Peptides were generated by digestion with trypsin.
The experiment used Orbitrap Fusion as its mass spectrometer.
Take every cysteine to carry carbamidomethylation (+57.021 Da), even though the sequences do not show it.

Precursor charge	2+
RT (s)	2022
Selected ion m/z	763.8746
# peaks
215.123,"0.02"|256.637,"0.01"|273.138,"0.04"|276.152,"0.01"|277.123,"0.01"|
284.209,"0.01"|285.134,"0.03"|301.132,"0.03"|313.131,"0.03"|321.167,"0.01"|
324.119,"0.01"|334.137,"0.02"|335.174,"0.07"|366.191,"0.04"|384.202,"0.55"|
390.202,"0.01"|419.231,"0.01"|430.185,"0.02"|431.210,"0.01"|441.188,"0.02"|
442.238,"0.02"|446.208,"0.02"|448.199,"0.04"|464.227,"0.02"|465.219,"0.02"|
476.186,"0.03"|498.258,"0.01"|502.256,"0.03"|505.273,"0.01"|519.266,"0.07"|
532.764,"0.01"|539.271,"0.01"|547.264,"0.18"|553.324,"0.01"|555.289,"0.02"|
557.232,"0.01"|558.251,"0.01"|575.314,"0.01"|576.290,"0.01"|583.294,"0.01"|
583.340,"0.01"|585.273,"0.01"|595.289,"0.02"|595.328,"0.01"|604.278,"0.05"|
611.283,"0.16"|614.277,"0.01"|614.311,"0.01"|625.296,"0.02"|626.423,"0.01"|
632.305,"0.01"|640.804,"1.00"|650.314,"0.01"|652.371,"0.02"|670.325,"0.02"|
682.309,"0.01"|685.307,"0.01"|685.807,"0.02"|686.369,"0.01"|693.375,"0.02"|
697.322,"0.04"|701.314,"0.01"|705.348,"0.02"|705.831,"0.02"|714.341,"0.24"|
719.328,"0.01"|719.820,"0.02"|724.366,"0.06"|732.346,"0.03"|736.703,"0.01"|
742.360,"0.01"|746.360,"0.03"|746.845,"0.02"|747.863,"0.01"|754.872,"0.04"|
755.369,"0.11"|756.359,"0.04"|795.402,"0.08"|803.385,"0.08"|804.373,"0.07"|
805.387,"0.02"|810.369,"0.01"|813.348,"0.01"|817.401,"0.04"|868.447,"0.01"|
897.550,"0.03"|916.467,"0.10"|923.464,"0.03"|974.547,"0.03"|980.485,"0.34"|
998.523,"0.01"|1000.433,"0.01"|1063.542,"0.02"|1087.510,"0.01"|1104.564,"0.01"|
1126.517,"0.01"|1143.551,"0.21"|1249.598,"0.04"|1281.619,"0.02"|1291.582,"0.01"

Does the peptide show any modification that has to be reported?
No, none.

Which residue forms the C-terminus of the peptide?
Residue: lysine (K).

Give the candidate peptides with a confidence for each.
VFHYGQAIFEGMK
Probability correct: 99%
Other candidates: none

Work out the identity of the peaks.
285.134 [FH internal], 334.137 [FEG internal], 335.174 [y3], 366.191 [b3-H2O], 384.202 [b3], 390.202 [IFE internal], 446.208 [y4-H2O], 448.199 [FHY internal], 547.264 [b4], 611.283 [y5], 625.296 [b11^2], 640.804 [y11^2], 682.309 [b12-NH3^2], 705.831 [y12-NH3^2], 714.341 [y12^2], 724.366 [y6], 732.346 [b6], 754.872 [p-H2O^2], 755.369 [p-NH3^2], 795.402 [y7], 803.385 [b7], 916.467 [b8], 923.464 [y8], 980.485 [y9], 1063.542 [b9], 1126.517 [y10-NH3], 1143.551 [y10], 1249.598 [b11]

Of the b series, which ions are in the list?
b3, b4, b6, b7, b8, b9 and b11.

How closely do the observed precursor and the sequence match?
The calculated m/z comes out at 763.8767, for an error of -2.7 ppm.

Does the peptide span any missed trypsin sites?
It has none.

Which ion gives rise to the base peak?
The m/z 640.804 peak is y11^2, meaning the last 11 residues (HYGQAIFEGMK), charge 2+.